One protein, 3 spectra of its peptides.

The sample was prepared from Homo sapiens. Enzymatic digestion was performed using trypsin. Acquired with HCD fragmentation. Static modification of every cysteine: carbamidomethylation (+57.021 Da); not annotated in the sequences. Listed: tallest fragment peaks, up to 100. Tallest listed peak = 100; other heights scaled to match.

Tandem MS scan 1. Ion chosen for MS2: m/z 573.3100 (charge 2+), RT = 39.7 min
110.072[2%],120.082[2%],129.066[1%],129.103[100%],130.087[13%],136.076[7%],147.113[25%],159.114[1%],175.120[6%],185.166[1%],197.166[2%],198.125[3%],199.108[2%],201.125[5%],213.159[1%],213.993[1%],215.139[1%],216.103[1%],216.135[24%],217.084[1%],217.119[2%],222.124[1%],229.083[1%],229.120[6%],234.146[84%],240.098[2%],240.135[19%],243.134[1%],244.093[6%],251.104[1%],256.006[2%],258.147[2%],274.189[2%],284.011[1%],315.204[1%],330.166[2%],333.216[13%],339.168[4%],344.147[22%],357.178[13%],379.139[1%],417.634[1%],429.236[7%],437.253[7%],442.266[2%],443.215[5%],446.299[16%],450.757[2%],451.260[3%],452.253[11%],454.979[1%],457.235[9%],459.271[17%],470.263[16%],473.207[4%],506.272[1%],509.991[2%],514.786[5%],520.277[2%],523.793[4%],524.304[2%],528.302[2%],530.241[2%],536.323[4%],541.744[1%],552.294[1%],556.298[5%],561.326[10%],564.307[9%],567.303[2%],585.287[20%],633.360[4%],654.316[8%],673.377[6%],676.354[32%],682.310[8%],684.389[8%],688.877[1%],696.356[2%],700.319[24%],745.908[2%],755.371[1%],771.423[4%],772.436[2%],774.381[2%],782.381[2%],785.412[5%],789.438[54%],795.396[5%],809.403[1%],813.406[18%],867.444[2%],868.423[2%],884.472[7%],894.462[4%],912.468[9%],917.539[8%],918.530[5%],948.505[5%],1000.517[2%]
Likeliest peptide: (+42.01)-GEKLDDLVSK
Certainty: 0.99
Ion assignments: y1-H2O = 129.10; y2 = 234.15; y7 = 789.44; y6 = 676.35; y1 = 147.11; y2-H2O = 216.14; b6 = 700.32; LDD internal = 344.15; b5 = 585.29; EK-H2O internal = 240.14; b7 = 813.41; y8++ = 459.27; y4 = 446.30; b4 = 470.26; y3 = 333.22; y1-NH3 = 130.09; b3 = 357.18; b4-H2O = 452.25; y5 = 561.33; LDDL internal = 457.24; prec-H2O++ = 564.31; b8 = 912.47; b6-H2O = 682.31; y8 = 917.54; a8 = 884.47; LD internal = 229.12; LD-CO internal = 201.13; DDLV internal = 443.22; b7-H2O = 795.40; y9-H2O++ = 514.79; a7 = 785.41; b3-H2O = 339.17; b8-H2O = 894.46; y9++ = 523.79; y7-H2O = 771.42; y8-NH3++ 13C = 451.26; y8-NH3++ = 450.76; EK internal = 258.15; y2-NH3 = 217.12; a4 = 442.27; y6-NH3++ = 330.17; LV-CO internal = 185.17; y3-H2O = 315.20; b2 = 229.08; LV internal = 213.16

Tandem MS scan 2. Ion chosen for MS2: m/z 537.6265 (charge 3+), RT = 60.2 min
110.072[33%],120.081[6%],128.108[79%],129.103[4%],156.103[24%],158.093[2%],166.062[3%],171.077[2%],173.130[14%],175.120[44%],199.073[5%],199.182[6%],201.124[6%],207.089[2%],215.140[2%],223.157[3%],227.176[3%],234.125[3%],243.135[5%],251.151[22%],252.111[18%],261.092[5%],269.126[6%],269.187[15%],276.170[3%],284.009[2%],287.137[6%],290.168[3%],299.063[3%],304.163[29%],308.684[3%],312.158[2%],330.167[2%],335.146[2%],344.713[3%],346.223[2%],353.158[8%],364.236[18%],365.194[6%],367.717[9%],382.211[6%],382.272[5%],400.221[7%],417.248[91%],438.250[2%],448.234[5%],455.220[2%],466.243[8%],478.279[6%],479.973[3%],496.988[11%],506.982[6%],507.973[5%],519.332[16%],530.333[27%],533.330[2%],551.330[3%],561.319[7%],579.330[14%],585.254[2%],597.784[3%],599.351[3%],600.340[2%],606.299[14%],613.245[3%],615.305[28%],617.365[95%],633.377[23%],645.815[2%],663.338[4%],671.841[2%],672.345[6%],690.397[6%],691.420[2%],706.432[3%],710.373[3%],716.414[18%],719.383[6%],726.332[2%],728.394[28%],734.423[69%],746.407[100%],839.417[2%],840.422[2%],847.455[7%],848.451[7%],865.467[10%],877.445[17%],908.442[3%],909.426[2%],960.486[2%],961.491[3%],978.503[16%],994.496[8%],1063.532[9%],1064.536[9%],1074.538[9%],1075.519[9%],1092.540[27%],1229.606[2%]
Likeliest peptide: (+42.01)-IILHNTMESLLER
Certainty: 0.99
Ion assignments: y6 = 746.41; y5 = 617.37; y3 = 417.25; a1 = 128.11; b6 = 734.42; y1 = 175.12; imm(H) = 110.07; y2 = 304.16; y10++ = 615.31; y12++ = 728.39; y4 = 530.33; y9 = 1092.54; b1 = 156.10; b5 = 633.38; LH internal = 251.15; b6-H2O = 716.41; HN internal = 252.11; ILH internal = 364.24; y7 = 877.45; b4 = 519.33; y8 = 978.50; b2 = 269.19; y10-H2O++ = 606.30; SL-CO internal = 173.13; b7 = 865.47; y9-H2O = 1074.54; y9-NH3 = 1075.52; b9-H2O 13C = 1064.54; b9-H2O = 1063.53; b6++ = 367.72; HNT internal = 353.16; LHNT internal = 466.24; b7-H2O 13C = 848.45; b7-H2O = 847.46; y3-NH3 = 400.22; ILHN internal = 478.28; y2-NH3 = 287.14; IL-CO internal = 199.18; y12-H2O++ = 719.38; SL internal = 201.12; y6-NH3++ = 365.19; b3 = 382.27; LE internal = 243.14; ME internal = 261.09; y11+++ = 448.23; y11-NH3++ = 663.34; IL internal = 227.18; y5-H2O = 599.35; y8-H2O 13C = 961.49; a6 = 706.43; LH-CO internal = 223.16; b12-NH3++ = 710.37; y8-H2O = 960.49; y5-NH3 = 600.34; HNT-H2O internal = 335.15; y11++ = 671.84; y10 = 1229.61; LE-CO internal = 215.14; y1-NH3 = 158.09; ESL-H2O internal = 312.16; ESL internal = 330.17

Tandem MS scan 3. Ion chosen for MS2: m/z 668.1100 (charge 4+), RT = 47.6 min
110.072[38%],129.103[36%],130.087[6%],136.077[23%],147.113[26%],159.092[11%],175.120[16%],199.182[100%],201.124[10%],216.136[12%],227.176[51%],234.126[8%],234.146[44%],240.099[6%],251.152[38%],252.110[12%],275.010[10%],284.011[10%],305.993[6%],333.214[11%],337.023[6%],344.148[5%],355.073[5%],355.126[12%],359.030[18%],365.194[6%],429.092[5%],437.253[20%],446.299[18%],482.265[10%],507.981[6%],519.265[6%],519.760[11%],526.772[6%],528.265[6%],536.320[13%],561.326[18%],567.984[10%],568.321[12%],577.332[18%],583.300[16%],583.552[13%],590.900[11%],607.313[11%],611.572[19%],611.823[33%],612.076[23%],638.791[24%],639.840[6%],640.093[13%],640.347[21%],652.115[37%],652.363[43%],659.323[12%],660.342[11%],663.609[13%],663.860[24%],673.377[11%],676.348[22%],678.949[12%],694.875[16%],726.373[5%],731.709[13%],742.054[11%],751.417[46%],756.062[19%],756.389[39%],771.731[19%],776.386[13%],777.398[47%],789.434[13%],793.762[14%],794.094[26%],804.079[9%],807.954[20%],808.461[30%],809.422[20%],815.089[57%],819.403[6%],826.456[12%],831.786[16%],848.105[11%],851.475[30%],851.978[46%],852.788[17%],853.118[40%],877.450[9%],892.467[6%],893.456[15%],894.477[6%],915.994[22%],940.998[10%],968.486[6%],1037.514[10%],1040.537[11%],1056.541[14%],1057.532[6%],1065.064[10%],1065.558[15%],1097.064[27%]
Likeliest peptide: IILHNTM(+15.99)ESLLERGEKLDDLVSK
Certainty: 0.99
Ion assignments: a2 = 199.18; y21+++ = 815.09; b2 = 227.18; y20+++ = 777.40; y15++ 13C = 851.98; y13++ = 751.42; y2 = 234.15; prec-CH4SO++++ 13C = 652.36; y22+++ 13C = 853.12; imm(H) = 110.07; LH internal = 251.15; prec-CH4SO++++ = 652.12; y1-H2O = 129.10; y21++++ 13C = 611.82; y15++ = 851.48; y14++ 13C = 808.46; y19++ = 1097.06; y1 = 147.11; prec-NH3++++ = 663.86; y21++++ 13C2 = 612.08; y6 = 676.35; y16++ = 915.99; y22++++ 13C2 = 640.35; y14++ = 807.95; y21++++ = 611.57; y5 = 561.33; y4 = 446.30; y22+++ = 852.79; y12++ = 694.88; y20++++ = 583.30; y19-CH4SO++ 13C = 1065.56; y7 = 789.43; y22++++ 13C = 640.09; y20++++ 13C = 583.55; prec-H2O++++ = 663.61; y19+++ = 731.71; y15+++ 13C = 568.32; HN internal = 252.11; y2-H2O = 216.14; y6-NH3 = 659.32; b19+++ = 742.05; y3 = 333.21; y15+++ = 567.98; y19-CH4SO++ = 1065.06; b16++ = 941.00; SL internal = 201.12; b9-H2O = 1037.51; y1-NH3 = 130.09; LHN internal = 365.19; b9-H2O++ = 519.27; b8 = 968.49; b9++ = 528.27; y22++++ = 639.84; LDD internal = 344.15

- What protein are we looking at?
  Synaptobrevin homolog YKT6 (YKT6, O15498).

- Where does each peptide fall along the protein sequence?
  IILHNTMESLLER (151-163), IILHNTMESLLERGEKLDDLVSK (151-173), GEKLDDLVSK (164-173).

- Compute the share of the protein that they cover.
  Together they cover 23 out of 198 residues (12%).